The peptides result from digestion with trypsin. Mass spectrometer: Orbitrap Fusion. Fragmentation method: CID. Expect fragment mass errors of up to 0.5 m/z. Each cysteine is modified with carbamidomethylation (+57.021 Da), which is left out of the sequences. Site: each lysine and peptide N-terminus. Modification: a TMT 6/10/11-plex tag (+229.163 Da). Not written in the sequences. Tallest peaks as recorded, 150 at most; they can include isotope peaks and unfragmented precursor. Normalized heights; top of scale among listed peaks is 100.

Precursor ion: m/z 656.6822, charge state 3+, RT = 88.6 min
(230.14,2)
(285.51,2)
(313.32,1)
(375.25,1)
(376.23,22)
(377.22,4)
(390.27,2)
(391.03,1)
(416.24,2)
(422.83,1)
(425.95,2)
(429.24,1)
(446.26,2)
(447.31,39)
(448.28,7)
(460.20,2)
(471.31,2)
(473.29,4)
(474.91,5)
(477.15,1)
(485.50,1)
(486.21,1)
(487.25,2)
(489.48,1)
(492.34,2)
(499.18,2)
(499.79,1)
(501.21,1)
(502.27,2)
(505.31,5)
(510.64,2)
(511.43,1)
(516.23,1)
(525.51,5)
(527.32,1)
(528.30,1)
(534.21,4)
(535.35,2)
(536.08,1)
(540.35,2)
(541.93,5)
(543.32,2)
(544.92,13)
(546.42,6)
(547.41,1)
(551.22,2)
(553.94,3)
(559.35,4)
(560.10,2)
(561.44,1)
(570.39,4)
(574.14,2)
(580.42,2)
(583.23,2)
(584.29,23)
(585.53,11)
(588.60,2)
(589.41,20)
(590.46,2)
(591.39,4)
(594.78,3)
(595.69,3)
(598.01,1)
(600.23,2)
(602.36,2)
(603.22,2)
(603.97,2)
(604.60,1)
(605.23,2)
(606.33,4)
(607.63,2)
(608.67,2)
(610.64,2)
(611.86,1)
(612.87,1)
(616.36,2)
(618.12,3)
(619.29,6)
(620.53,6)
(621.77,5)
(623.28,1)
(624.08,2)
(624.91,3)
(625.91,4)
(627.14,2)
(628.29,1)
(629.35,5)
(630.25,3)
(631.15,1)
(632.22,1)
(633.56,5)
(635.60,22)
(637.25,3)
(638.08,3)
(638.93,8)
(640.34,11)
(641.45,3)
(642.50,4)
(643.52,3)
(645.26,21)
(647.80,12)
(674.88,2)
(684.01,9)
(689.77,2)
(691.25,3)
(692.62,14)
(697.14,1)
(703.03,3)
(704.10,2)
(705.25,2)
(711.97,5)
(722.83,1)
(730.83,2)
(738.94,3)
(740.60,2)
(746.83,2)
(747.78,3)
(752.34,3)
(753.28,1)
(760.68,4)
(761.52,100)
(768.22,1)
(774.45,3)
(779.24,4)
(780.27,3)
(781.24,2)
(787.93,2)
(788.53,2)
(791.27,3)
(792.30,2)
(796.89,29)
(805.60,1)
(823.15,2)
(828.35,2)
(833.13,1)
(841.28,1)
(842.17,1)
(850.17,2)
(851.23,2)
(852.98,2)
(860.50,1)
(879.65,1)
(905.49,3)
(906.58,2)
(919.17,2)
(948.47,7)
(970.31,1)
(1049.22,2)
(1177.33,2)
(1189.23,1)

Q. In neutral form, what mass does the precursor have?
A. M = (m/z − 1.00728) × 3 = 1967.025 Da.

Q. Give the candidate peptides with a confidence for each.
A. DTVCSGVTGAMNVAK
How sure: 99%

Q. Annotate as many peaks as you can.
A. 376.23 (y1); 377.22 (y1 M+1); 446.26 (b2); 447.31 (y2); 448.28 (y2 M+1); 544.92 (b9-H2O(2+)); 546.42 (y3); 547.41 (y3 M+1); 761.52 (b13(2+)); 796.89 (b14(2+)); 948.47 (b7)

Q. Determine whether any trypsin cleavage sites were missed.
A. None present.

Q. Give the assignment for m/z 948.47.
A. The signal at m/z 948.47 corresponds to b7, namely the first 7 residues (DTVCSGV), charge 1+.